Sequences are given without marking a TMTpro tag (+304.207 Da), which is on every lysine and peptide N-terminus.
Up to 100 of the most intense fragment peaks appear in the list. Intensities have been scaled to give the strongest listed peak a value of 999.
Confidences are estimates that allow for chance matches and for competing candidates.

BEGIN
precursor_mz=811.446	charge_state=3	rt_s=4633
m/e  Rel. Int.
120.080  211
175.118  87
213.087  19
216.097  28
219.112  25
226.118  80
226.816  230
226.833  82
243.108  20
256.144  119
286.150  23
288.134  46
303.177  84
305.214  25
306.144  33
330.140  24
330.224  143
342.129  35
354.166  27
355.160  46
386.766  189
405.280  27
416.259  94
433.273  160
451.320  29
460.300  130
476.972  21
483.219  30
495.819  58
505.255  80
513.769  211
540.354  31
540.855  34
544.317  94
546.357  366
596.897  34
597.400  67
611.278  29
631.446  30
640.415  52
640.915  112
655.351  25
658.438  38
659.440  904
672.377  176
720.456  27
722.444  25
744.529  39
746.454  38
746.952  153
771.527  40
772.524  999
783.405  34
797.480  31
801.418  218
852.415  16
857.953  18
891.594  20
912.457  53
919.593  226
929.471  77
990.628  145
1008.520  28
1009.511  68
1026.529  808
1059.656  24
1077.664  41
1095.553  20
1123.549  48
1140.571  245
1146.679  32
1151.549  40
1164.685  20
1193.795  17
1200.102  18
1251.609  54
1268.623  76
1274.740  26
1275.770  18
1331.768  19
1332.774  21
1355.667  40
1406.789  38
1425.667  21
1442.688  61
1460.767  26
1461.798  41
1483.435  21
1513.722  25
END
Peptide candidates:
  QLLIFASSQNPQEQQLQR | 99%
Molecular formula: C100[13C]7H175N29[15N]2O33; Share of listed intensity explained: 76%; Bonds covered: 17 of 17; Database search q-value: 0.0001; Source protein: TIGR04552 family protein (Bd1843, Q6MM05); Protein's organism: Bdellovibrio bacteriovorus; Measured neutral mass: 2431.316 Da; Residues whose order the peaks leave open: none
Peak labels: immonium F = 120.080, y1 = 175.118, int(SQ) = 216.097, int(FA) = 219.112, int(PQ) = 226.118, int(QN) = 243.108, y2-NH3 = 286.150, int(FAS-H2O) = 288.134, y2 = 303.177, tag ion = 305.214, int(FAS) = 306.144, int(SQN) = 330.140, int(PQE) = 355.160, a1 = 405.280, y3 = 416.259, b1 = 433.273, int(PQEQ) = 483.219, y8-NH3++ = 505.255, y8++ = 513.769, y4 = 544.317, b2 = 546.357, int(PQEQQ) = 611.278, a3 = 631.446, y5-NH3 = 655.351, b3 = 659.440, y5 = 672.377, a4 = 744.529, b4 = 772.524, y6-H2O = 783.405, y6 = 801.418, a5 = 891.594, y7-NH3 = 912.457, b5 = 919.593, y7 = 929.471, b6 = 990.628, y8-H2O = 1008.520, y8-NH3 = 1009.511, y8 = 1026.529, b7-H2O = 1059.656, b7 = 1077.664, y9-NH3 = 1123.549, y9 = 1140.571, b8-H2O = 1146.679, b8 = 1164.685, y10-NH3 = 1251.609, y10 = 1268.623, b9-H2O = 1274.740, y11 = 1355.667, b10 = 1406.789, y12-NH3 = 1425.667, y12 = 1442.688, y13 = 1513.722

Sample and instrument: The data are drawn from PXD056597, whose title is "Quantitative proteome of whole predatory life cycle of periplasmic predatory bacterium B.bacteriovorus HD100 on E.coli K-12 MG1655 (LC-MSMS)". Sample from Bdellovibrio bacteriovorus HD100. Sample details: strain: HD100 and K-12 MG1655; material: cell pellet; genotype: wild type; medium: Ca/HEPES buffer. The peptides result from digestion with trypsin. The spectra were recorded on Orbitrap Fusion Lumos.